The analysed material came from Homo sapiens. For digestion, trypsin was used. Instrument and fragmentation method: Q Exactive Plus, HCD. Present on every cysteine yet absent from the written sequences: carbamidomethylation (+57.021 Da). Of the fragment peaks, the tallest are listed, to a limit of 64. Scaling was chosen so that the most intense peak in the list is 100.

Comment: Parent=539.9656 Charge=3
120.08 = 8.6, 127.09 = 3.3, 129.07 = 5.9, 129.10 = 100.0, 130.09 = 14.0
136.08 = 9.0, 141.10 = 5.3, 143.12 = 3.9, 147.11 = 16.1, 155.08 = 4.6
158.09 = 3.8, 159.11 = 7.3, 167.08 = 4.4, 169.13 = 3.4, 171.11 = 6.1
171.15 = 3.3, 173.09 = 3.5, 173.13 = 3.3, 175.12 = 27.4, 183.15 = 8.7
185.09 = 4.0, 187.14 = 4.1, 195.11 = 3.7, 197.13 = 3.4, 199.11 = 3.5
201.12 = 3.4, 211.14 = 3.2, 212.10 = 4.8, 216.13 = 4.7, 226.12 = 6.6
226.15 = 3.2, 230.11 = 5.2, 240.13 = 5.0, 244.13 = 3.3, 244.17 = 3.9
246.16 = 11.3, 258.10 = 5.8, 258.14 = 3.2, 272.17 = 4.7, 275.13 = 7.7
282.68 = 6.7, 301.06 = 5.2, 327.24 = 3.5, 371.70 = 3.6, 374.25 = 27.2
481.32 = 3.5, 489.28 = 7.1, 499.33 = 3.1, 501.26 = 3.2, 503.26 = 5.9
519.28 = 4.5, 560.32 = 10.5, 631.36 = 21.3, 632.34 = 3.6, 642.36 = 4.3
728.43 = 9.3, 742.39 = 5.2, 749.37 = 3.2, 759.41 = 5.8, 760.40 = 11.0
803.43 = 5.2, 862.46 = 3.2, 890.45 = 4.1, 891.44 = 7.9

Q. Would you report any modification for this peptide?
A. The answer is no.

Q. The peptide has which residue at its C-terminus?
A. Lysine (K)

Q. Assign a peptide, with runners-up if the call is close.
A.
* KVVATTQMQAADARK | very strong, 99%

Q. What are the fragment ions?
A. 129.10 [y1-H2O], 130.09 [y1-NH3], 147.11 [y1], 211.14 [b2-NH3], 327.24 [b3], 371.70 [y7-NH3++], 374.25 [y3], 481.32 [b5-H2O], 489.28 [y4], 499.33 [b5], 560.32 [y5], 631.36 [y6], 728.43 [b7], 742.39 [y7-NH3], 759.41 [y7], 890.45 [y8]

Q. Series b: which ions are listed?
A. b3, b5 and b7.